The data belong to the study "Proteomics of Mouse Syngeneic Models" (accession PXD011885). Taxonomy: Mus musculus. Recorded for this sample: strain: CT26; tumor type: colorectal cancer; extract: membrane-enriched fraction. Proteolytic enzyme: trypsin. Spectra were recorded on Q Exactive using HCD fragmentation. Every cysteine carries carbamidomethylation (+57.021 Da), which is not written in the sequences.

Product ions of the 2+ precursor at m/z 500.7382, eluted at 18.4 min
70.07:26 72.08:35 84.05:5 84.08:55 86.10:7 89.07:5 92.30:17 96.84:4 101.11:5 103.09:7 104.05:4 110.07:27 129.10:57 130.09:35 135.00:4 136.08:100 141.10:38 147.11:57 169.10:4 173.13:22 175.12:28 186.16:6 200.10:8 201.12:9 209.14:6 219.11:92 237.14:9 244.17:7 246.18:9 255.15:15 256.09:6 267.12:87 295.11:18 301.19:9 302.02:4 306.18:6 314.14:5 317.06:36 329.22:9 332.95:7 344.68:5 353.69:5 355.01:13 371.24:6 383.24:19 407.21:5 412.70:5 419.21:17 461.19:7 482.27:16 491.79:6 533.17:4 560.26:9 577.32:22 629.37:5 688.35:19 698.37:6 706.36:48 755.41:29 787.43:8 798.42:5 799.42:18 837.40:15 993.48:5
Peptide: YMEGHHVK (0.99)
Chemical formula: C44H65N13O12S
Monoisotopic mass: 999.4596 Da
Precursor neutral mass: 999.462 Da
Annotated peaks: [(136.08, "imm Y"), (267.12, "a(2)"), (147.11, "y(1)"), (129.10, "y(1)-H2O"), (84.08, "imm K-NH3"), (706.36, "y(6)"), (72.08, "imm V"), (130.09, "y(1)-NH3"), (110.07, "imm H"), (577.32, "y(5)"), (688.35, "y(6)-H2O"), (383.24, "y(3)"), (295.11, "b(2)"), (419.21, "y(7)(2+)"), (837.40, "y(7)"), (237.14, "internal-HV"), (246.18, "y(2)"), (461.19, "internal-EGHH"), (209.14, "internal-HV-CO"), (353.69, "y(6)(2+)"), (344.68, "y(6)-H2O(2+)"), (84.05, "imm E-H2O"), (101.11, "imm K"), (104.05, "imm M")]